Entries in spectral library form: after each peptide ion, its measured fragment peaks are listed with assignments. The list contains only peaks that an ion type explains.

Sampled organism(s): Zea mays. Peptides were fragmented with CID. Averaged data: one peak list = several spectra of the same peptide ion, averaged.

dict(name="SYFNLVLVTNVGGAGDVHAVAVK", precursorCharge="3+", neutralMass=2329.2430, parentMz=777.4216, mz_values=[317.213, 375.197, 398.162, 512.208, 540.781, 597.296, 607.282, 608.263, 625.286, 647.339, 696.355, 697.861, 706.352, 723.445, 724.353, 738.379, 747.394, 803.938, 837.438, 853.459, 853.971, 895.493, 901.508, 910.027, 910.518, 967.033, 1023.550, 1080.568, 1179.638], intensity_values=[24, 35, 28, 30, 18, 22, 28, 23, 58, 30, 19, 43, 15, 20, 41, 23, 58, 100, 32, 49, 66, 16, 13, 16, 23, 18, 38, 86, 11], annotation=["y3+", "internal FNL", "b3+", "b4+", "y12++", "a5+", "b5-H2O+", "b5-NH3+", "b5+", "y14++", "a6+", "y15++", "b6-H2O+", "y7+", "b6+", "y16-H2O++", "y16++", "y17++", "b7+", "y18++", "y18++ isotope", "y9+", "y19-NH3++", "y19++", "y19++ isotope", "y20++", "y11+", "y12+", "y13+"])
How sure: 0.99

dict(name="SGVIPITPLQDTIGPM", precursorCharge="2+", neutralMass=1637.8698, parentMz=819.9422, mz_values=[216.131, 244.127, 247.108, 304.126, 329.212, 357.210, 417.210, 454.261, 518.250, 567.338, 650.381, 668.386, 953.446, 971.486, 1006.593, 1072.522, 1204.651, 1282.654, 1317.715, 1335.739, 1392.765], intensity_values=[18, 35, 20, 100, 14, 28, 28, 17, 12, 18, 30, 47, 18, 57, 20, 13, 17, 20, 10, 19, 25], annotation=["a3+", "b3+", "y2+", "y3+", "a4+", "b4+", "y4+", "b5+", "y5+", "b6+", "b7-H2O+", "b7+", "y9-H2O+", "y9+", "b10+", "y10+", "b12-H2O+", "y12+", "b13-H2O+", "b13+", "b14+"])
How sure: 0.99

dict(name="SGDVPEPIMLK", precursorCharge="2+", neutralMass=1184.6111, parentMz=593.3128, mz_values=[260.083, 331.156, 341.140, 342.177, 359.150, 391.231, 414.232, 437.231, 463.765, 504.313, 568.272, 601.365, 681.353, 712.394, 730.405, 795.374, 827.457, 926.413, 926.526], intensity_values=[29, 12, 1, 2, 6, 4, 13, 4, 3, 1, 9, 31, 8, 5, 10, 3, 100, 5, 4], annotation=["b3+", "a4+", "b4-H2O+", "internal PIM", "b4+", "y3+", "y7++", "internal PEPI", "y8++", "y4+", "internal PEPIM", "y5+", "internal PEPIML", "y6-H2O+", "y6+", "b8+", "y7+", "b9+", "y8+"])
How sure: 0.99

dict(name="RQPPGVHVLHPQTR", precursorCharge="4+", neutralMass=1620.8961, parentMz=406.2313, mz_values=[259.136, 276.163, 285.159, 294.151, 386.707, 387.190, 391.195, 404.217, 484.245, 490.267, 501.268, 508.293, 536.283, 587.320, 607.359, 635.350, 638.324, 751.405, 772.411, 850.473], intensity_values=[6, 11, 30, 10, 31, 14, 7, 35, 22, 3, 100, 25, 64, 37, 63, 93, 35, 70, 15, 34], annotation=["y2-NH3+", "y2+", "b2+", "internal GVH", "b7++", "y3-NH3+", "internal PGVH", "y3+", "y4-NH3+", "internal PGVHV", "y4+", "a5+", "b5+", "internal PPGVHV", "a6+", "b6+", "y5+", "y6+", "b7+", "y7+"])
How sure: 0.99

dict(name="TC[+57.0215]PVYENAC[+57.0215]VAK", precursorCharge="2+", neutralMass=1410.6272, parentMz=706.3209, mz_values=[262.078, 430.205, 458.209, 531.258, 548.276, 575.770, 621.262, 655.790, 662.316, 791.358, 864.337, 937.392, 954.415, 1053.488, 1077.405, 1150.541], intensity_values=[10, 10, 7, 6, 7, 100, 4, 6, 25, 15, 7, 6, 26, 10, 6, 94], annotation=["b2+", "a4+", "b4+", "y5-NH3+", "y5+", "y10++", "b5+", "y11++", "y6+", "y7+", "b7+", "y8-NH3+", "y8+", "y9+", "b9-H2O+", "y10+"])
How sure: 0.99